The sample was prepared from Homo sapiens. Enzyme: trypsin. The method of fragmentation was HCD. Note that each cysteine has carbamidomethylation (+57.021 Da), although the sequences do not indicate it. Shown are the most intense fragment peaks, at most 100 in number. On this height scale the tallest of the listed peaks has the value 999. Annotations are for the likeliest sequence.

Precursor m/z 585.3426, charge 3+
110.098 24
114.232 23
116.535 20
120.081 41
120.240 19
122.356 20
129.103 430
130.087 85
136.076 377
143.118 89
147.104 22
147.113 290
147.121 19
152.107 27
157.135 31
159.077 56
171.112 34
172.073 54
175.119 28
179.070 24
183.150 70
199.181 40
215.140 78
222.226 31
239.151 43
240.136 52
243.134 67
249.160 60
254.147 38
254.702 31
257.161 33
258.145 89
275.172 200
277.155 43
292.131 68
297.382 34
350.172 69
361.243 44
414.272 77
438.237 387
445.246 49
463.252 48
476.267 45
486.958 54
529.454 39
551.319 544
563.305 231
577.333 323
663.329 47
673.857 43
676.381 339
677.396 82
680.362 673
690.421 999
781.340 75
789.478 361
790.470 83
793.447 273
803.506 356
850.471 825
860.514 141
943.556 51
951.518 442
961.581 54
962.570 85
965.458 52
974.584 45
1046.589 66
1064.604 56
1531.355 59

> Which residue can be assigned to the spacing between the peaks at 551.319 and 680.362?
For a gap of 129.043, the match is glutamate (E), with residue mass 129.043.

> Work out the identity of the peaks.
690.421 = b6, 850.471 = y7, 680.362 = y5, 551.319 = y4, 951.518 = y8, 129.103 = y1-H2O, 438.237 = y3, 136.076 = imm(Y), 803.506 = b7, 577.333 = b5, 147.113 = y1, 793.447 = y6, 275.172 = y2, 143.118 = internal GL-CO, 258.145 = y2-NH3, 130.087 = y1-NH3, 215.140 = internal LT, 414.272 = b4, 350.172 = internal SVY, 292.131 = internal YQ, 243.134 = internal LE, 1046.589 = y9-H2O, 249.160 = internal YL-CO, 1064.604 = y9, 159.077 = internal TG, 961.581 = b9, 476.267 = y8++, 277.155 = internal YL, 171.112 = internal GL, 257.161 = y2-H2O

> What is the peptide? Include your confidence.
KVSVYLLTGLELYQK (prob. 99%)

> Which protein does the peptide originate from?
Ubiquitin carboxyl-terminal hydrolase 28 (USP28, Q96RU2), residues 897 to 911.

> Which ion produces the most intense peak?
You are looking at b6 at m/z 690.421, which corresponds to the first 6 residues (KVSVYL), charge 1+.

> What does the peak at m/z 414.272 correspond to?
Ion b4 is the peak at m/z 414.272: the first 4 residues (KVSV), charge 1+.

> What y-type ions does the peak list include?
y1, y2, y3, y4, y5, y6, y7, y8 and y9.